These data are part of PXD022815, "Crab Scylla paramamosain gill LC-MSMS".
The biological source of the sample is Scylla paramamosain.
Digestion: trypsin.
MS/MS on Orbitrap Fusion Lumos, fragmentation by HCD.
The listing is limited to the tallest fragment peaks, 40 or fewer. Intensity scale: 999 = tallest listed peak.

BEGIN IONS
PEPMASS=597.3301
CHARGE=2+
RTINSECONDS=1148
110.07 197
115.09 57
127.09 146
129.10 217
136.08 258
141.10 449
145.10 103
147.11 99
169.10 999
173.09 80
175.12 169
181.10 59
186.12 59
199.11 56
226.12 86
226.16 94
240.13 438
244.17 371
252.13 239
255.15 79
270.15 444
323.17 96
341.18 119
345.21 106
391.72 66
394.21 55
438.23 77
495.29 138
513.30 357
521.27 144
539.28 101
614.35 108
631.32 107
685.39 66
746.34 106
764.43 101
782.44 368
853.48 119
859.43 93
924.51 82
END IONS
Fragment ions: 147.11 y1+; 244.17 y2+; 345.21 y3+; 513.30 y5+; 614.35 y6+; 685.39 y7+; 782.44 y8+; 391.72 y8++; 853.48 y9+; 924.51 y10+; 173.09 b2+; 270.15 b3+; 341.18 b4+; 129.10 y1-H2O+; 226.16 y2-H2O+; 495.29 y5-H2O+; 764.43 y8-H2O+; 252.13 b3-H2O+; 323.17 b4-H2O+; 394.21 b5-H2O+; 145.10 a2+; 141.10 int(PA-CO); 169.10 int(PA); 181.10 int(TP-H2O); 199.11 int(TP); 240.13 int(PAA); 438.23 int(PATPA); 539.28 int(PATPAT)
Putative peptide: ATPAAPATPATPK
ID confidence: secure
Next best: none found
Modifications: none; Share of listed intensity explained: 79%; Bond coverage: 10 of 12; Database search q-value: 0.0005; Residues whose order the peaks leave open: A1-T2, P9-A10